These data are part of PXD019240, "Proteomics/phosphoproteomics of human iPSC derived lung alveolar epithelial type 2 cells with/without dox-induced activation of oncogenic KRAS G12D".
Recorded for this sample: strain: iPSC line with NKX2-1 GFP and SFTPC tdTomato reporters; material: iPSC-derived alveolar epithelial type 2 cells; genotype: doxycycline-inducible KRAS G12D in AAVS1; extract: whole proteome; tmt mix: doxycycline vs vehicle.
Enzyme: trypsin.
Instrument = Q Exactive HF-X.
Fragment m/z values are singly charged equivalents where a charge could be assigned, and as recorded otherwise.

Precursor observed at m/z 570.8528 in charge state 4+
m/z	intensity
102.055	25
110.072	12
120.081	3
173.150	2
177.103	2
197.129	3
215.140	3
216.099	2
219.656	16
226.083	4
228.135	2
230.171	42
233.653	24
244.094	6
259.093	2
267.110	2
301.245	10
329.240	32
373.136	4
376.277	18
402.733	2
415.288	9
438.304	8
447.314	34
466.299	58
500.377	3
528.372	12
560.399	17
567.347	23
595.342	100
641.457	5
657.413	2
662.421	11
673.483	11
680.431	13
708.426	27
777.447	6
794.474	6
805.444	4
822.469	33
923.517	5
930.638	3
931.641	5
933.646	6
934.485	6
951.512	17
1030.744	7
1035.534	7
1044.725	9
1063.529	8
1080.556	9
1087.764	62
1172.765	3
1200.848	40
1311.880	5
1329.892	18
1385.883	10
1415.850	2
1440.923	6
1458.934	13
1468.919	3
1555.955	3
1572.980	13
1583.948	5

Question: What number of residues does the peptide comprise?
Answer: It contains 14 residues.

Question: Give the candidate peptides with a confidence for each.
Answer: (tmt)-VHELNEEIGK(tmt)LLAK(tmt), near certain, 99%

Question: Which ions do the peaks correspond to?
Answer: 102.055 Imm-E | 110.072 Imm-H | 216.099 NE-CO internal | 226.083 NE-H2O internal | 228.135 LN internal | 230.171 tag ion | 233.653 b_2²⁺ | 244.094 NE internal | 259.093 EE internal | 267.110 HE internal | 301.245 a_1 | 329.240 b_1 | 373.136 NEE internal | 376.277 y_1 | 402.733 b_5-H2O²⁺ | 415.288 GK(tmt) internal | 438.304 a_2 | 447.314 y_2 | 466.299 b_2 | 528.372 IGK(tmt) internal | 560.399 y_3 | 567.347 a_3 | 595.342 b_3 | 641.457 IGK(tmt)L internal | 657.413 EIGK(tmt) internal | 673.483 y_4 | 680.431 a_4 | 708.426 b_4 | 794.474 a_5 | 805.444 b_5-NH3 | 822.469 b_5 | 923.517 a_6 | 934.485 b_6-NH3 | 951.512 b_6 | 1030.744 y_5 | 1063.529 b_7-NH3 | 1080.556 b_7 | 1087.764 y_6 | 1200.848 y_7 | 1311.880 y_8-H2O | 1329.892 y_8 | 1440.923 y_9-H2O | 1458.934 y_9 | 1555.955 y_10-NH3 | 1572.980 y_10

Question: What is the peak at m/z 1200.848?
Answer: Identity of m/z 1200.848: y_7 - the last 7 residues (IGKLLAK), charge 1+.

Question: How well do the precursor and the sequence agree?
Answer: Taking 570.8528 as the calculated m/z, the error equals 0.0 ppm.